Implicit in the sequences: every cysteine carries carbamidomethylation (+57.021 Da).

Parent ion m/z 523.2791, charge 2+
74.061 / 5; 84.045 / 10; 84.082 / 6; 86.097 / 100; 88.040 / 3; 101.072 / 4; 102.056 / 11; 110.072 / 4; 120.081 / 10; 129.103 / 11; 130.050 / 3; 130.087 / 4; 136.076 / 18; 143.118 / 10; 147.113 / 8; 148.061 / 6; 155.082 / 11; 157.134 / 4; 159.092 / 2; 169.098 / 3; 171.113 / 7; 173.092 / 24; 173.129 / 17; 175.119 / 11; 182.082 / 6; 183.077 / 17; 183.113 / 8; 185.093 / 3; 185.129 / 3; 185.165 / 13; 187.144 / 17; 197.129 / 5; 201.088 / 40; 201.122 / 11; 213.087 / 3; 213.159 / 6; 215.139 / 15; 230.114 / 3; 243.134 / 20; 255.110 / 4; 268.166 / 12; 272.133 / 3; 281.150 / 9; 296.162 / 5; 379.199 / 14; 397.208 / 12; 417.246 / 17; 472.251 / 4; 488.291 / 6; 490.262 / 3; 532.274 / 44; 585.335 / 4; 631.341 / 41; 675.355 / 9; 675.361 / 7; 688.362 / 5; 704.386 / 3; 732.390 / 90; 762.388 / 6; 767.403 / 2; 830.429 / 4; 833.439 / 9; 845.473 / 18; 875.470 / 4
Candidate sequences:
1. EAITVDRIE - firm
Modified residues: none; Calculated monoisotopic mass: 1044.5451 Da; Share of listed intensity explained: 69%; Backbone bonds with an ion: 6 of 8; Protein match: UDP-N-acetylglucosamine diphosphorylase (SMACR_12608, A0A8S9A7S6); Organism: Sordaria macrospora
Fragment ions: 148.061 = y1, 417.246 = y3, 532.274 = y4, 631.341 = y5, 732.390 = y6, 845.473 = y7, 201.088 = b2, 130.050 = y1-H2O, 243.134 = y2-H2O, 183.077 = b2-H2O, 296.162 = b3-H2O, 397.208 = b4-H2O, 767.403 = b7-H2O, 102.056 = a1, 173.092 = a2, 157.134 = int AI-CO, 173.129 = int TV-CO, 183.113 = int TV-H2O, 185.129 = int AI, 187.144 = int IT-CO, 197.129 = int IT-H2O, 201.122 = int TV, 215.139 = int IT, 472.251 = int TVDR, 74.061 = T immonium, 84.045 = E-H2O immonium, 86.097 = L/I immonium, 88.040 = D immonium

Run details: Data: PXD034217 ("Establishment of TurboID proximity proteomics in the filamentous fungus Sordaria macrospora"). Taxonomy: Sordaria macrospora. Conditions of this sample: material: mycelium; medium: Sordaria Westergaard's medium with 50 nM biotin and 40 mg/L arginine; time: 4 days growth; treatment: biotin boost 10 µM, 30 min; extract: biotin affinity purification (Strep-Tactin). Digestion was done with trypsin. The peptides were measured on Q Exactive HF. Fragments with a clear isotope pattern were recalculated as singly charged ions.